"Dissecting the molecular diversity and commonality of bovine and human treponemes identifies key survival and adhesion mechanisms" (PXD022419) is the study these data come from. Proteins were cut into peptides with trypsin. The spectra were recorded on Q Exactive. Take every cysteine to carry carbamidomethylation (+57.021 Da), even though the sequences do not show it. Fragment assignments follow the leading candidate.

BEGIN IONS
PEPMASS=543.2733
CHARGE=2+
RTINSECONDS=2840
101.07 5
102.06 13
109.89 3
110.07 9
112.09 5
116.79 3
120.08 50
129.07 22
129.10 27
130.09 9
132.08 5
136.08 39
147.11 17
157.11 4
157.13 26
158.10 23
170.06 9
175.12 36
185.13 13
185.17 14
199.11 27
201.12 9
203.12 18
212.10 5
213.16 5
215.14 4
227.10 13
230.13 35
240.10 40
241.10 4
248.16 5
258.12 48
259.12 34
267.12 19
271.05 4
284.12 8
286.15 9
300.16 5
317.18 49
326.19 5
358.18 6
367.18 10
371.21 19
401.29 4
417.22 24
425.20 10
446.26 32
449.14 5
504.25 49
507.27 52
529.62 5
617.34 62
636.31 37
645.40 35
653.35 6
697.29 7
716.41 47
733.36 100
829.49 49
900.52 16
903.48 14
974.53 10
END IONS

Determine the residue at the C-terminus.
Arginine (R).

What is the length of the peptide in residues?
Residues: 9.

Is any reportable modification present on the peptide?
Yes - cyclisation to pyroglutamate on the N-terminus.

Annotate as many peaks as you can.
y1 at 175.12, y4 at 507.27, y6 at 733.36, y6^2 at 367.18, b2 at 240.10, b6 at 636.31, y1-H2O at 157.11, y2-NH3 at 286.15, y6-H2O^2 at 358.18, a2 at 212.10, PEG internal at 284.12, Q immonium at 101.07, E immonium at 102.06, R-NH3 immonium at 112.09, F immonium at 120.08

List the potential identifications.
(-17.03)-QQLPEGFQR (99%)
Another precursor seems to contribute: WALVLSGGGAR (2+), giving b2 at 258.12, b3 at 371.21, y5 at 417.22, y6 at 504.25, y7 at 617.34, y8 at 716.41, y9 at 829.49, y10 at 900.52